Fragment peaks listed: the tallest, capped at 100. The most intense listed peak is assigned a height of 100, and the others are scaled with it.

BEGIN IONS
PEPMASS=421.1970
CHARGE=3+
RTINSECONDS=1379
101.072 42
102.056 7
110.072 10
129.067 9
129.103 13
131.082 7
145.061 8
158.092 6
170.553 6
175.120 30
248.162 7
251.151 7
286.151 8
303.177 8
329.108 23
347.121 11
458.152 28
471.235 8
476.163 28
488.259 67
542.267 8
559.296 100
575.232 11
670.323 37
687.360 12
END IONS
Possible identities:
#1 SGSDEVQAGQQR - firm, 99%
Explained intensity: 90%
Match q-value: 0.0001
Neutral mass: 1260.569 Da
Stretches of unproven order: S1-G2, S3-D4, G9-Q10
Assignments:
- 175.120: y1
- 303.177: y2
- 488.259: y4
- 559.296: y5
- 687.360: y6
- 145.061: b2
- 347.121: b4
- 476.163: b5
- 575.232: b6
- 158.092: y1-NH3
- 286.151: y2-NH3
- 471.235: y4-NH3
- 542.267: y5-NH3
- 670.323: y6-NH3
- 329.108: b4-H2O
- 458.152: b5-H2O
- 129.067: AG internal
- 101.072: imm. Q
- 102.056: imm. E

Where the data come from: Proteins were digested with trypsin. These spectra were measured on Q Exactive Plus.